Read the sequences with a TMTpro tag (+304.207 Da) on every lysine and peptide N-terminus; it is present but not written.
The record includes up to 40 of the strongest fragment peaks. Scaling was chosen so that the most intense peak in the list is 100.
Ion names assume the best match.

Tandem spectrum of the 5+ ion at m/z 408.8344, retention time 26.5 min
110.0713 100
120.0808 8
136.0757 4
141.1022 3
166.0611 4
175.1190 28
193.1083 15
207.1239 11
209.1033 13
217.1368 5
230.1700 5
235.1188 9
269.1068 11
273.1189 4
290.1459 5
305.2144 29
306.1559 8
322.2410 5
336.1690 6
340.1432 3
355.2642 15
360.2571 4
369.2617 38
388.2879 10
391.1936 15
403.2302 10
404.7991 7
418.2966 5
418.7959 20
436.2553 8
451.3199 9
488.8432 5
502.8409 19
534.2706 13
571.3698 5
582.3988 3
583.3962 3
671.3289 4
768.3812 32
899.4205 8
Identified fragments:
m/z 175.12: y1
m/z 290.15: y2
m/z 403.23: y3
m/z 534.27: y4
m/z 671.33: y5
m/z 336.17: y5²⁺
m/z 768.38: y6
m/z 899.42: y7
m/z 369.26: b1²⁺
m/z 418.80: b2²⁺
m/z 502.84: b4²⁺
m/z 571.37: b5²⁺
m/z 273.12: y2-NH3
m/z 207.12: internal PH-CO
m/z 209.10: internal AH
m/z 235.12: internal PH
m/z 269.11: internal HM
m/z 306.16: internal PAH
m/z 340.14: internal AHM
m/z 110.07: Imm-H
m/z 305.21: whole tag
Candidate peptides:
1. KVPAHMPHMIDR, 99%
Molecular formula: C78[13C]14H152N22[15N]4O21S2
Monoisotopic mass: 2039.1418 Da
Precursor mass error: -3.0 ppm
Matched intensity: 74%
Cleavages seen: 10 of 11
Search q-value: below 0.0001
Observed mass: 2039.136 Da

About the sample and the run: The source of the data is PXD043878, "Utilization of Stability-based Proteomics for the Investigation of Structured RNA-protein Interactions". Derived from Homo sapiens. Recorded for this sample: strain: LNCaP; material: nuclear lysate. enzyme=trypsin. Spectra were acquired by HCD fragmentation; the instrument was Orbitrap Exploris 480.